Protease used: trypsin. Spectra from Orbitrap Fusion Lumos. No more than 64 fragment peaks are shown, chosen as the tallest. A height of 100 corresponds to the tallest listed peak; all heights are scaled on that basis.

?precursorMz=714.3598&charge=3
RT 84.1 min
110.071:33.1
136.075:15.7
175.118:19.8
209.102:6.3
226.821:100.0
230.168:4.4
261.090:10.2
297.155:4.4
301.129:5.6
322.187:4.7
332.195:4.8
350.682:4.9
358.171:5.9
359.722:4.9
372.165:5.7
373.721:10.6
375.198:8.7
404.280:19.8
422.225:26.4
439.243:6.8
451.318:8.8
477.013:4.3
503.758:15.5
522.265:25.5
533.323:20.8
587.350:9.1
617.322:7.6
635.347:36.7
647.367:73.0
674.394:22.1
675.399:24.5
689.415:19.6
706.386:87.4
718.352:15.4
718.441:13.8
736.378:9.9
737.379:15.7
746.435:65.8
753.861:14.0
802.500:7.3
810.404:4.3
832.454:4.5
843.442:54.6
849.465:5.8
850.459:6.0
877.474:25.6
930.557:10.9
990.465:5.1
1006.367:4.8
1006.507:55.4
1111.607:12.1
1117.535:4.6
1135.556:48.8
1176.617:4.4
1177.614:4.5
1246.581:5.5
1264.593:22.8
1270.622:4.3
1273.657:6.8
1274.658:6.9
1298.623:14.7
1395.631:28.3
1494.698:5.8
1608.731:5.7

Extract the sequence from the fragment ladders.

The neutral mass is 2140.058 Da for the 3+ precursor at m/z 714.3598.

y series, C-terminal end first, starting from the mass of water plus a proton (19.018):
y1 175.118: +156.100 = R
y3 375.198: +200.080 = a gap, perhaps A + E, or C + P
y4 522.265: +147.067 = F
y5 635.347: +113.082 = L/I
y6 706.386: +71.039 = A
y7 843.442: +137.056 = H
y? 1264.593: +421.151 = a gap that this step does not resolve
y? 1395.631: +131.038 = M
y? 1494.698: +99.067 = V
y? 1608.731: +114.033 = N
MH+ exceeds the last y ion by 532.33, corresponding to a gap, perhaps D + L/I, or E + V, after taking off the terminal +304.21

Take a proton (1.007) as the start and read the b series from the N-terminus:
b1 404.280: +403.273 = V with the terminal +304.21
b2 533.323: +129.043 = E
b3 647.367: +114.044 = N
b4 746.435: +99.068 = V
b5 877.474: +131.039 = M
b6 1006.507: +129.033 = E
b7 1135.556: +129.049 = E
b8 1298.623: +163.067 = Y

Combined: [TMTpro]-VENVMEEYHALF[200.080 Da]R. These steps give only the mass of each gap. Each L may be isoleucine.

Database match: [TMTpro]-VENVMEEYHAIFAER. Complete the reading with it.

- AE: calculated 200.080, observed 200.080
Total: 2140.058 Da calculated, 2140.058 Da from the precursor.

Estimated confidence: 0.99
Ion assignments: 175.118 = y1; 375.198 = y3; 522.265 = y4; 635.347 = y5; 706.386 = y6; 843.442 = y7; 422.225 = y7++; 503.758 = y8++; 1264.593 = y10; 1395.631 = y11; 1494.698 = y12; 1608.731 = y13; 404.280 = b1; 533.323 = b2; 647.367 = b3; 746.435 = b4; 877.474 = b5; 1006.507 = b6; 1135.556 = b7; 1298.623 = b8; 753.861 = b10++; 810.404 = b11++; 358.171 = y3-NH3; 1246.581 = y10-H2O; 718.441 = a4; 1270.622 = a8; 209.102 = internal HA; 261.090 = internal ME; 301.129 = internal YH; 322.187 = internal HAI; 332.195 = internal AIF; 372.165 = internal YHA; 110.071 = imm. H; 136.075 = imm. Y